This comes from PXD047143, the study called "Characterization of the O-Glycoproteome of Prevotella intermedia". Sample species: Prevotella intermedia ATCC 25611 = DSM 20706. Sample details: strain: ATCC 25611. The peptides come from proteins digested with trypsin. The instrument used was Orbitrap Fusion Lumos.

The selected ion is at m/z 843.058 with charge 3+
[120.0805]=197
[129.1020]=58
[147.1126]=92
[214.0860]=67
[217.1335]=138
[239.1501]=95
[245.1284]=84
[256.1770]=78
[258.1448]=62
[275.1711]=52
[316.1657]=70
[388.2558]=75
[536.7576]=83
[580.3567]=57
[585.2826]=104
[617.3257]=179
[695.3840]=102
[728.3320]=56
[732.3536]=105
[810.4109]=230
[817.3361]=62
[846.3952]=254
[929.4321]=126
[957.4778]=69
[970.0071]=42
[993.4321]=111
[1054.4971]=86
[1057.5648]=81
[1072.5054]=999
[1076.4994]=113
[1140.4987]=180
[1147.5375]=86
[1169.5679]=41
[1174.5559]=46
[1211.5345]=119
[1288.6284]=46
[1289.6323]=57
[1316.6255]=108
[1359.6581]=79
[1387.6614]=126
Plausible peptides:
* VRPNIDDFDPFAFM[Oxidation]NDGGDIQK | 0.99
Elemental formula: C111H163N29O37S | Monoisotopic mass: 2526.1485 Da | Intensity explained: 92% | Measured neutral mass: 2526.152 Da | Order not fixed by the main ion series: V1-R2, P3-I5, G17-D19
Marked peaks: b_2-NH3²⁺ at 120.0805 | y_1-H2O at 129.1020 | y_1 at 147.1126 | int(PF-CO) at 217.1335 | b_2-NH3 at 239.1501 | int(PF) at 245.1284 | b_2 at 256.1770 | y_2-NH3 at 258.1448 | y_2 at 275.1711 | int(PFA) at 316.1657 | y_3 at 388.2558 | b_9²⁺ at 536.7576 | b_5 at 580.3567 | b_10²⁺ at 585.2826 | y_6 at 617.3257 | b_6 at 695.3840 | y_13²⁺ at 728.3320 | y_7 at 732.3536 | b_7 at 810.4109 | y_8 at 846.3952 | y_9-CH4SO at 929.4321 | b_8 at 957.4778 | y_9 at 993.4321 | b_9-H2O at 1054.4971 | b_9 at 1072.5054 | y_10-CH4SO at 1076.4994 | y_10 at 1140.4987 | y_11-CH4SO at 1147.5375 | b_10 at 1169.5679 | y_11 at 1211.5345 | a_11 at 1288.6284 | a_11 iso1 at 1289.6323 | b_11 at 1316.6255 | b_12 at 1387.6614